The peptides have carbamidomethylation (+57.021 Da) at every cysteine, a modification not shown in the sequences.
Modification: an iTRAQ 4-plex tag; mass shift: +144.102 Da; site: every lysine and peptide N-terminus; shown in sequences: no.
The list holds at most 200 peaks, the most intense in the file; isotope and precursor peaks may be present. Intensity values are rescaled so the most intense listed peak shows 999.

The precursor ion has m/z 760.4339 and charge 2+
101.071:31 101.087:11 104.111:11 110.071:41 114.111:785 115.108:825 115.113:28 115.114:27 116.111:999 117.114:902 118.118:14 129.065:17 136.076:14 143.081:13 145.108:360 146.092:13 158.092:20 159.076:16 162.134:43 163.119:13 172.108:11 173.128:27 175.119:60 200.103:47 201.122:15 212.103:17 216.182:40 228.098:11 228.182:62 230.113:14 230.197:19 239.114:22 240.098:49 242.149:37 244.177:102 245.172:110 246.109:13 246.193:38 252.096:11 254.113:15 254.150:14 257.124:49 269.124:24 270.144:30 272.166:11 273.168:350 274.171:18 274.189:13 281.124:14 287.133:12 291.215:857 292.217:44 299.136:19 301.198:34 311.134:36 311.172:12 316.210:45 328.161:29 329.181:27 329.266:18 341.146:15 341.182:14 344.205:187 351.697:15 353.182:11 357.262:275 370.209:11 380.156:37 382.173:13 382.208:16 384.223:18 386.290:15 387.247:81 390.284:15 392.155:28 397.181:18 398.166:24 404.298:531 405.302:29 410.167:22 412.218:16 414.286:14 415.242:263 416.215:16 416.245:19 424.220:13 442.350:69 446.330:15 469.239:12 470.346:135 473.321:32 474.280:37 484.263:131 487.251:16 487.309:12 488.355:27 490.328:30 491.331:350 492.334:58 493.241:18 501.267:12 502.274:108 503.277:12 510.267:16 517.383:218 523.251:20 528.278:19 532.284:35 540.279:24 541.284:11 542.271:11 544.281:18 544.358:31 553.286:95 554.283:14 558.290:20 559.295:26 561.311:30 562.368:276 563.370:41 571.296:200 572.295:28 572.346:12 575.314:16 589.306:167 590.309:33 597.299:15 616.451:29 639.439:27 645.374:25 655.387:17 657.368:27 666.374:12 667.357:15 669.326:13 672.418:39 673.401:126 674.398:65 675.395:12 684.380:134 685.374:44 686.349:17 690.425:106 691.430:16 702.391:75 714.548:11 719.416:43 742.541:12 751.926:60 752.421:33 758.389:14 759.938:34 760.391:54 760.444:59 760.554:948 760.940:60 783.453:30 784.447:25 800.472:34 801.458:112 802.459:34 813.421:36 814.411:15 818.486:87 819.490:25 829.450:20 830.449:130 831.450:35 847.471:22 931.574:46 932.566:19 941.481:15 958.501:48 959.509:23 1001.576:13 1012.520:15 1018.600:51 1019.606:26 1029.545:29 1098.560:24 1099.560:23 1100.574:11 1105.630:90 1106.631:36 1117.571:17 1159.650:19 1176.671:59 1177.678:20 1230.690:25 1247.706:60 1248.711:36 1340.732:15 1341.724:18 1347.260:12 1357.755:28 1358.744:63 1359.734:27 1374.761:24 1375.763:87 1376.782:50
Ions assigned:
116.111  reporter
117.114  reporter
291.215  y(1)
115.108  reporter
114.111  reporter
404.298  y(2)
145.108  cleaved tag
273.168  b(1)
491.331  y(3)
562.368  y(4)
415.242  b(3)
571.296  b(5)-H2O
344.205  b(2)
589.306  b(5)
684.380  b(6)-H2O
484.263  b(4)-H2O
830.449  b(7)
673.401  y(5)-NH3
801.458  y(6)-NH3
245.172  a(1)
502.274  b(4)
690.425  y(5)
1105.630  y(9)
818.486  y(6)
387.247  a(3)
702.391  b(6)
674.398  a(6)
751.926  parent-NH3^2
1247.706  y(11)
1176.671  y(10)
492.334  y(3) 13C
1018.600  y(8)
257.124  internal-QQ
958.501  b(8)
200.103  internal-QA
931.574  y(7)
316.210  a(2)
292.217  y(1) 13C
563.370  y(4) 13C
672.418  y(5)-H2O
242.149  internal-LQ
474.280  a(4)
813.421  b(7)-NH3
1106.631  y(9) 13C
1248.711  y(11) 13C
831.450  b(7) 13C
802.459  a(7)
800.472  y(6)-H2O
752.421  parent-NH3^2 13C
590.309  b(5) 13C
473.321  y(3)-H2O
544.358  y(4)-H2O
101.071  Q immonium
561.311  a(5)
1029.545  b(9)
328.161  internal-QQA
405.302  y(2) 13C
572.295  b(5)-H2O 13C
115.113  reporter
173.128  internal-SL-CO
115.114  reporter
329.181  internal-SLQ
1019.606  y(8) 13C
1230.690  y(11)-NH3
819.490  y(6) 13C
269.124  internal-QAS-H2O
1098.560  b(10)-H2O
1099.560  b(10)-H2O 13C
959.509  b(8) 13C
1177.678  y(10) 13C
1159.650  y(10)-NH3
416.245  b(3) 13C
274.171  b(1) 13C
212.103  internal-AAS-H2O
416.215  internal-SSLQ
691.430  y(5) 13C
159.076  internal-AS
386.290  y(2)-H2O
201.122  internal-SL
1012.520  b(9)-NH3
941.481  b(8)-NH3
230.113  internal-AAS
118.118  reporter 13C
246.109  internal-ASS
274.189  y(1)-NH3
143.081  internal-AA
1001.576  y(8)-NH3
503.277  b(4) 13C
287.133  internal-QAS
675.395  a(6) 13C
311.172  internal-SLQ-H2O
228.098  internal-ASS-H2O
370.209  internal-LQQ
172.108  internal-QA-CO
Best match: QAASSLQQASLK
ID confidence: 99%
Modifications: only the fixed ones | Precursor error: -5.1 ppm | Matched intensity: 71% | Cleavages seen: 11 of 11 | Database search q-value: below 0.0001 | Measured neutral mass: 1518.853 Da | Order not shown by the fragments: none

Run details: The sample comes from Mus musculus. The sample: material: sperm; itraq mix: Cmtm4 knockout and wild type. The protease here was trypsin. These spectra were measured on Q Exactive.